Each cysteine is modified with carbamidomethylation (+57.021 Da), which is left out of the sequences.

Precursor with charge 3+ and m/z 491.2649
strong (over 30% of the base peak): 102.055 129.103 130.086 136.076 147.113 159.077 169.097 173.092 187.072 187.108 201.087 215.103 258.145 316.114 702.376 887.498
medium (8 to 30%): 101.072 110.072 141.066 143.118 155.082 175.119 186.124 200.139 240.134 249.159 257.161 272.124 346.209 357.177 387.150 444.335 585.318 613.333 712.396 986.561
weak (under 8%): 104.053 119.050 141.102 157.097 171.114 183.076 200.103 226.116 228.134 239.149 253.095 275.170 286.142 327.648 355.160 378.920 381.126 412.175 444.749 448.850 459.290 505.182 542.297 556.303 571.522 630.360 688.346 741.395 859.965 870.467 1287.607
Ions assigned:
101.072,Imm-Q
102.055,Imm-E
129.103,y1-H2O
130.086,y1-NH3
147.113,y1
187.108,a2
215.103,b2
228.134,int. AVG
257.161,y2-H2O
258.145,a3
272.124,int. AEA
275.170,y2
286.142,b3
316.114,int. DAE
346.209,y3
357.177,int. ENI
387.150,int. DAEA
459.290,y4
556.303,y5-NH3
585.318,y11-NH3++
702.376,y6
870.467,y8-NH3
887.498,y8
986.561,y9
Peptide call: VDAEAVGKENIAQK
Confidence: 99%
Monoisotopic mass: 1470.7678 Da | Precursor mass error: +3.4 ppm | Bond coverage: 9 of 13 | Neutral mass: 1470.773 Da

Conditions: Sample conditions: material: cell pellet. Enzymatic digestion was performed using trypsin. The instrument was Q Exactive.